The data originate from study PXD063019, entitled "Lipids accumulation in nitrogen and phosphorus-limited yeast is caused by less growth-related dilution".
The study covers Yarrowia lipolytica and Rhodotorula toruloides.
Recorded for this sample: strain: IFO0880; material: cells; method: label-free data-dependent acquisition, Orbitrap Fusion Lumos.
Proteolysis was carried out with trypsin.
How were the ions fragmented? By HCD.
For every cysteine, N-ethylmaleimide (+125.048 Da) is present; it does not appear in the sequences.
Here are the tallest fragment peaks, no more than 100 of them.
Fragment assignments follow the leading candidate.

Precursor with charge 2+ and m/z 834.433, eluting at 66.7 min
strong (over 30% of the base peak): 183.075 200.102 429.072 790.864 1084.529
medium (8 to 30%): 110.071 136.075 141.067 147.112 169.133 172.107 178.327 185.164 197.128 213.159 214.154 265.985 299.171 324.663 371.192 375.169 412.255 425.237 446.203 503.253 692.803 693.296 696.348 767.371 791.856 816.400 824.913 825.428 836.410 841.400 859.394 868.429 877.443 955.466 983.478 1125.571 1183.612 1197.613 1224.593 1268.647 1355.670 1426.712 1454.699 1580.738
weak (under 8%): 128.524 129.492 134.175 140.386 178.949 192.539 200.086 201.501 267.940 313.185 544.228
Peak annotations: y8 at 836.410, y9 +F at 983.478, y10 +T at 1084.529, y11 +L at 1197.613, y12 +A at 1268.647, y13 +S at 1355.670, y14 +A at 1426.712, b3 +QLA at 313.185, a2 at 214.154, prec-18^2 at 825.428
First choice: QLASALTFTESSSGLR, 90%
PTMs: none
Chemical formula: C71H118N20O26
Bond coverage: 7 of 15
Order not shown by the fragments: Q1-L2, T9-R16